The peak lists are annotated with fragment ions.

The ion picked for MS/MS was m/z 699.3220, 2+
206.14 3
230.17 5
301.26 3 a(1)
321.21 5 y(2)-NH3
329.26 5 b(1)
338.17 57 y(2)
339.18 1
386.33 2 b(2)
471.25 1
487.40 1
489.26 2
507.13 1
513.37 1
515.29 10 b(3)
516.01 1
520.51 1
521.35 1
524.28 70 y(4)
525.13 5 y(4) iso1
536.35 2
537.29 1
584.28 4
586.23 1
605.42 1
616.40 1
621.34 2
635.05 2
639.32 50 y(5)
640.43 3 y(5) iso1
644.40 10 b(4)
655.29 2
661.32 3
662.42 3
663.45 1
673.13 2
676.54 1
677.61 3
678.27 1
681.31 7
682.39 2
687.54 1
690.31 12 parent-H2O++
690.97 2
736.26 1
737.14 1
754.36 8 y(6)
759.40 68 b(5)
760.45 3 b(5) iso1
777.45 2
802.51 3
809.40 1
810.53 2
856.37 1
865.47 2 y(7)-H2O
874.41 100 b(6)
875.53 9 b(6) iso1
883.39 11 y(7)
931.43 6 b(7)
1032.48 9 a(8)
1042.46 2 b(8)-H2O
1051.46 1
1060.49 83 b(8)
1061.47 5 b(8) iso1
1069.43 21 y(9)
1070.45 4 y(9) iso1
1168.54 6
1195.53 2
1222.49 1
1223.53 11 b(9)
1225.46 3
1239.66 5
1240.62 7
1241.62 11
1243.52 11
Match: [+229.1629]-VGEEDDGEYR, near certain, 99%
Mass error: -1.1 ppm
Backbone bonds with an ion: 9 of 9
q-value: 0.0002
Protein: Neural cell adhesion molecule L1 (L1CAM, P32004)
Position in protein: 302-311
Organism: Homo sapiens
Measured neutral mass: 1396.629 Da
Order not shown by the fragments: none

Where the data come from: Sample source (organism): Homo sapiens. Sample details: fraction: 2. Protein digestion was performed with trypsin. Instrument: Orbitrap Fusion Lumos; fragmentation: CID. Expect fragment mass errors of up to 0.5 m/z.